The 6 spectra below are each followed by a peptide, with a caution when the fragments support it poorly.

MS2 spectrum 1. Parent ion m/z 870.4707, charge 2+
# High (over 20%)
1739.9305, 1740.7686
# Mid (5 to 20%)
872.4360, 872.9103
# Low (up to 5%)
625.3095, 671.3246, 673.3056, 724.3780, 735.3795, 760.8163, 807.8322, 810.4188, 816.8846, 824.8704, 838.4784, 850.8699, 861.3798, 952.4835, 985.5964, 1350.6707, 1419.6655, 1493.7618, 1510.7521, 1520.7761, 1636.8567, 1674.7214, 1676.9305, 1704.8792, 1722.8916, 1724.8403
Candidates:
  LHNM[Oxidation]IVDLDNVVKK[hydroxyisobutyryl] (prob. 0.25)
  LHNM[Oxidation]IVDLDNVVK[hydroxyisobutyryl]K (prob. 0.15)
Fragment assignments for the leading candidate:
625.3095: b5
724.3780: b6
952.4835: b8
838.4784: prec-64^2
1739.9305: prec

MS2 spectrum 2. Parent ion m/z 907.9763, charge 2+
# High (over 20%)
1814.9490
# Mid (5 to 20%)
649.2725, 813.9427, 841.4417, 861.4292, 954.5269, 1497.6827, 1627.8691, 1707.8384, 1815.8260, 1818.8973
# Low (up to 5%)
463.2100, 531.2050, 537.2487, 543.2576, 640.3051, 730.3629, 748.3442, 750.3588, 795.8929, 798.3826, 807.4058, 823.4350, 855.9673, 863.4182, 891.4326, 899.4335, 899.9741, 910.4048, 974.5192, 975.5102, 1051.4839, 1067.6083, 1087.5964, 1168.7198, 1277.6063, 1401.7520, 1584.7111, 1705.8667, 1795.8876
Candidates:
  TSPQQK[Carboxymethyl]LIIVEGC[Carbamidomethyl]QR (prob. 0.75)
Fragment assignments:
463.2100: y3
649.2725: y5
748.3442: y6
861.4292: y7
974.5192: y8
1087.5964: y9
1401.7520: y11
813.9427: y13^2
841.4417: b7
954.5269: b8
1067.6083: b9
823.4350: b7-18
1814.9490: prec

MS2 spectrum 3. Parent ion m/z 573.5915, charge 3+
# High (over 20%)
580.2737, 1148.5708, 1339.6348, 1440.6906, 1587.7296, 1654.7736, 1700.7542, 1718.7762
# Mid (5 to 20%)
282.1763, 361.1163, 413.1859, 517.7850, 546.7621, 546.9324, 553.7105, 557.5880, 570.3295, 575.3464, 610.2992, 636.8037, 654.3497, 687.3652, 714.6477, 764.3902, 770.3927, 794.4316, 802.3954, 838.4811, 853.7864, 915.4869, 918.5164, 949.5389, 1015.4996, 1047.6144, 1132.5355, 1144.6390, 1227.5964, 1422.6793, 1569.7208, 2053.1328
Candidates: unidentified

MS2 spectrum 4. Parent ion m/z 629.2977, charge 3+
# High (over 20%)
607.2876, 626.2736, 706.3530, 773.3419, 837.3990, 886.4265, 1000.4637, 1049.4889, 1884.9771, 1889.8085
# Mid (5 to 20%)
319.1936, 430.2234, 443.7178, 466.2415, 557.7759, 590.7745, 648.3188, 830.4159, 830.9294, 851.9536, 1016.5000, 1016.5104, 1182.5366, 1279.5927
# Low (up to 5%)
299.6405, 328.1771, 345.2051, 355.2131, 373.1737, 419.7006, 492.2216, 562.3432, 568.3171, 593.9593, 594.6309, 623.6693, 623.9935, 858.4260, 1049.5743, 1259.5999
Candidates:
  HK[Lactyl]QC[Carbamidomethyl]FLYMVC[Carbamidomethyl]QTAK (prob. 0.90)
Fragment assignments:
607.2876: y5
706.3530: y6
837.3990: y7
1000.4637: y8
466.2415: b3
626.2736: b4
773.3419: b5
886.4265: b6
443.7178: b6^2
1049.4889: b7
590.7745: b8^2
1279.5927: b9
492.2216: y8-17^2
858.4260: a6

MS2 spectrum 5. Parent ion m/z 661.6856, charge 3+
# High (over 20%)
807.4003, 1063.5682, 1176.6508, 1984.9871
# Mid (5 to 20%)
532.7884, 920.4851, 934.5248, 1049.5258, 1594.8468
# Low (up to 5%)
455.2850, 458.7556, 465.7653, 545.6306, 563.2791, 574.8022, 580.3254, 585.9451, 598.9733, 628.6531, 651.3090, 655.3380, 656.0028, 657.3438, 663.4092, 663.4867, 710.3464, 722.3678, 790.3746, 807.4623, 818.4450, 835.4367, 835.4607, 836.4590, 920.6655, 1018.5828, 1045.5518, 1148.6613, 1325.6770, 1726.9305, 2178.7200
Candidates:
  EK[hydroxyisobutyryl]YSKIVEIPFNSTNK (prob. 0.20)
  EKYSK[hydroxyisobutyryl]IVEIPFNSTNK (prob. 0.20)
Fragment assignments for the leading candidate:
563.2791: y5
710.3464: y6
807.4003: y7
920.4851: y8
1049.5258: y9
574.8022: y10^2
722.3678: b5
835.4607: b6
934.5248: b7
1063.5682: b8
1176.6508: b9
790.3746: y7-17
1045.5518: b8-18
807.4623: a6
1148.6613: a9
455.2850: int IVEI

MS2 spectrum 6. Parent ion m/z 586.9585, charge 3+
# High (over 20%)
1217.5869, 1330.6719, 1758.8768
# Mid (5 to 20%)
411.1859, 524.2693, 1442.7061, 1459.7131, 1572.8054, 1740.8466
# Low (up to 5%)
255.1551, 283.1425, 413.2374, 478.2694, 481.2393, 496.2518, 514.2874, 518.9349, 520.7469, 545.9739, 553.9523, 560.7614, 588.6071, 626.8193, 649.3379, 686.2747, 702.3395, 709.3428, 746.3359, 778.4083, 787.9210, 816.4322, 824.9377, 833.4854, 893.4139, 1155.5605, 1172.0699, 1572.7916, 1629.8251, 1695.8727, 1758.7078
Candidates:
  EGLELPEDEEEK[hydroxyisobutyryl]KK (prob. 0.40)
  EGLELPEDEEEKK[hydroxyisobutyryl]K (prob. 0.35)
  EGLELPEDEEEKKK[hydroxyisobutyryl] (prob. 0.15)
Fragment assignments for the leading candidate:
496.2518: y7^2
560.7614: y8^2
1217.5869: y9
1330.6719: y10
1459.7131: y11
1572.8054: y12
1629.8251: y13
1442.7061: y11-17
411.1859: b4-18
524.2693: b5-18
413.2374: int GLEL

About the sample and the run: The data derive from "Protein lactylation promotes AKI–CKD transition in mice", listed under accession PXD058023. The sample under study is from Mus musculus. Digest: trypsin. Which instrument? timsTOF Pro. The software merged each recognised isotope cluster into one peak at charge 1.